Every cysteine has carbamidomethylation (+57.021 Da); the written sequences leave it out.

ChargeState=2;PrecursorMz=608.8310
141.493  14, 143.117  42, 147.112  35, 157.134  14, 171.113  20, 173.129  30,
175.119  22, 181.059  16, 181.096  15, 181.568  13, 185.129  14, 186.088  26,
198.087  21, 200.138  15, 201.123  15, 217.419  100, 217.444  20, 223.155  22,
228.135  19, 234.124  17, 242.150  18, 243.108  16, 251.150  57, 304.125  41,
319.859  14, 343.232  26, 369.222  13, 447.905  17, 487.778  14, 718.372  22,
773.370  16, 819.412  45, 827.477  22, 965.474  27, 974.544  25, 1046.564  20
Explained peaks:
147.112: y1 +K
718.372: y6
819.412: y7 +T
1046.564: y10 +GGL
171.113: b2 +GL
228.135: b3 +G
827.477: b9
143.117: a2
200.138: a3
Call: GLGGLTSLQNEK (prob. 0.99)
PTMs: none | Molecular formula: C51H89N15O19 | Theoretical neutral mass: 1215.6459 Da | Backbone bonds with an ion: 6 of 11 | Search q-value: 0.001 | Species: Bos taurus | Precursor neutral mass: 1215.647 Da | Order taken from the database: G1-L2, G4-L5, S7-Q9, N10-E11

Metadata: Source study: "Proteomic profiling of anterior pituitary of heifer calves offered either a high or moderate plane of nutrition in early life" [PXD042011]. The sample is from Bos taurus. Digestion: trypsin. Instrument and fragmentation method: Q Exactive HF, HCD.